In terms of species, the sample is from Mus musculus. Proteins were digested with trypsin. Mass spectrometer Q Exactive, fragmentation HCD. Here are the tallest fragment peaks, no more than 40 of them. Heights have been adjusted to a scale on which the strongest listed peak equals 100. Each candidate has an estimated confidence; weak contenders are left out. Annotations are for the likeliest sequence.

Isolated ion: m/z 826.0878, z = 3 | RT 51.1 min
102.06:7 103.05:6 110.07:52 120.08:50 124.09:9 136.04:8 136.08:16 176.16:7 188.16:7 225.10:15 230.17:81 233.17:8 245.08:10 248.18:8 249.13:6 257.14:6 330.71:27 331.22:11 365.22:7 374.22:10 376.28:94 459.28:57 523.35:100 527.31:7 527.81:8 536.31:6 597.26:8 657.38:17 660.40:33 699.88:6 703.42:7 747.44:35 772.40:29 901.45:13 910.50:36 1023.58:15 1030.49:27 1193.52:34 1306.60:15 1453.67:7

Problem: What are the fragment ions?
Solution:
| m/z | ion |
|---|---|
| 376.28 | y(1) |
| 523.35 | y(2) |
| 660.40 | y(3) |
| 330.71 | y(3)++ |
| 747.44 | y(4) |
| 374.22 | y(4)++ |
| 910.50 | y(5) |
| 1023.58 | y(6) |
| 331.22 | b(1) |
| 459.28 | b(2) |
| 657.38 | b(4) |
| 772.40 | b(5) |
| 901.45 | b(6) |
| 1030.49 | b(7) |
| 1193.52 | b(8) |
| 1306.60 | b(9) |
| 1453.67 | b(10) |
| 365.22 | y(4)-H2O++ |
| 225.10 | internal-SH |
| 245.08 | internal-DE |
| 102.06 | immonium E |
| 110.07 | immonium H |
| 120.08 | immonium F |
| 136.08 | immonium Y |
| 230.17 | whole tag |

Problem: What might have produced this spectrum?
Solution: (+229.16)-TQPTDEEM(+31.99)LFIYSHFK(+229.16), probability 90%

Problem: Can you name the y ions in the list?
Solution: y1, y2, y3, y4, y5 and y6.

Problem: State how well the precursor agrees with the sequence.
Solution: +0.7 ppm, based on a calculated m/z of 826.0872.